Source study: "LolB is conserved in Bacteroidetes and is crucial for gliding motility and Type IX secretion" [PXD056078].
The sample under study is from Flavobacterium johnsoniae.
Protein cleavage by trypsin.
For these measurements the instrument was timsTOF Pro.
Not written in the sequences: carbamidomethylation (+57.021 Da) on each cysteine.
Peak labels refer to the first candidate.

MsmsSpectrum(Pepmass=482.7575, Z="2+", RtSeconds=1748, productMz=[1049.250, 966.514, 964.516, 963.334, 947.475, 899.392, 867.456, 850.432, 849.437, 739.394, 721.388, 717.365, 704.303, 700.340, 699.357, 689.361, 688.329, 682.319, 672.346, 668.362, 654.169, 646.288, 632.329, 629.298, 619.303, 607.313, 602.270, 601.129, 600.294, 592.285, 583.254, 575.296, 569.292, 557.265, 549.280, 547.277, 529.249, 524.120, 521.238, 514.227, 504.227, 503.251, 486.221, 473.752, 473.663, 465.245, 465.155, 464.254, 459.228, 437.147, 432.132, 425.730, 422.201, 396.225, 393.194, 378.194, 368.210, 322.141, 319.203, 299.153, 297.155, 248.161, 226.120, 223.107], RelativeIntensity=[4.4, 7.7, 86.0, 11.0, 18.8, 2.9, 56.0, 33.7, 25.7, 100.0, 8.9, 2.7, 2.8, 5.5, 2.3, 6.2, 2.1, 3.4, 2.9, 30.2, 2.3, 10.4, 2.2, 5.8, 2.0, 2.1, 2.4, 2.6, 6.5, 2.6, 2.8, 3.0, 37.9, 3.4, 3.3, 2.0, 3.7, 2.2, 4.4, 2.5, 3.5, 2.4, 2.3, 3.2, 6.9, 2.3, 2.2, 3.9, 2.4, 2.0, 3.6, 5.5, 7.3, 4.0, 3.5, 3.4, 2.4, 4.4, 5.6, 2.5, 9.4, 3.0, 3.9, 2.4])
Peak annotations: 248.161 y2 | 319.203 y3 | 569.292 y5 | 668.362 y6 | 739.394 y7 | 867.456 y8 | 226.120 b2 | 297.155 b3 | 396.225 b4 | 717.365 b7 | 464.254 y4-H2O | 721.388 y7-H2O | 849.437 y8-H2O | 850.432 y8-NH3 | 465.245 b5-H2O | 629.298 b6-NH3 | 699.357 b7-H2O | 700.340 b7-NH3 | 689.361 a7 | 473.752 precursor-H2O(2+) | 964.516 precursor | 322.141 internal SYA
First choice: PQAVSYATK
Chance of being right: 99%
Modifications: none; Share of listed intensity explained: 72%; Bonds covered: 6 of 8; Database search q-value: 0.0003; Specificity: one end was not made by the enzyme